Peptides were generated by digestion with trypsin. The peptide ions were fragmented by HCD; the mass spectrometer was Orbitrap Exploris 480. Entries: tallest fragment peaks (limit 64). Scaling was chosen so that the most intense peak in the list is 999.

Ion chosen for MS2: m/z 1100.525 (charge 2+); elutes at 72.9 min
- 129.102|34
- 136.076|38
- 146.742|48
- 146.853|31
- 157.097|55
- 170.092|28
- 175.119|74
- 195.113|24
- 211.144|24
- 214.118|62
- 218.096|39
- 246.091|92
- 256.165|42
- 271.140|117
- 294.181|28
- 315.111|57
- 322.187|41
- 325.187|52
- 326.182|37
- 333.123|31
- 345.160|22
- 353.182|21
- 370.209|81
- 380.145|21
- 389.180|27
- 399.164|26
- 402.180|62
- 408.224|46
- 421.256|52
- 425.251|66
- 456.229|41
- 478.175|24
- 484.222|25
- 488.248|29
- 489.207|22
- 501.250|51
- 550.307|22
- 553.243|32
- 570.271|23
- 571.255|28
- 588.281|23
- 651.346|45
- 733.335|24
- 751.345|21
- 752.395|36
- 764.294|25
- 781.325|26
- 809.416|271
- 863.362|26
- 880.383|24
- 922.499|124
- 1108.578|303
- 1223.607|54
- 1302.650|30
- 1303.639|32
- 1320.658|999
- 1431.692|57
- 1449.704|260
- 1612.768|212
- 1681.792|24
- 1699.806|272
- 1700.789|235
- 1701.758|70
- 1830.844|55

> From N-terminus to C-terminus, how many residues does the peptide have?
Residues: 19.

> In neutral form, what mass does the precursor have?
With 1.00728 as the proton mass, (m/z − 1.00728) × 2 = 2199.035 Da.

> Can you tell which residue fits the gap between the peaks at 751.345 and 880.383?
A gap of 129.038 fits glutamate (E), residue mass 129.043.

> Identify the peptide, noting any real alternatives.
#1 VGVNMSYEPDWIGTTEVFR: high

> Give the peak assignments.
y11 (1320.658), y9 (1108.578), y14 (1699.806), y7 (809.416), y12 (1449.704), y13 (1612.768), y8 (922.499), internal GVN (271.140), internal NM (246.091), b4 (370.209), y1 (175.119), internal VN (214.118), internal GVNM (402.180), y12-H2O (1431.692), internal NMS-H2O (315.111), y15 (1830.844), b2 (157.097), y10 (1223.607), y3 (421.256), b5 (501.250), y5 (651.346), b3 (256.165), y2 (322.187), internal NM-CO (218.096), immonium Y (136.076), y6 (752.395), a2 (129.102), y11-NH3 (1303.639), internal NMS (333.123), y11-H2O (1302.650), b6-NH3 (571.255), b8-NH3 (863.362), internal PDW (399.164), b5-NH3 (484.222), y14-H2O (1681.792), b8 (880.383), b7-H2O (733.335), b6-H2O (570.271), b6 (588.281), internal VNM (345.160), b4-NH3 (353.182), internal SYE (380.145), b7 (751.345)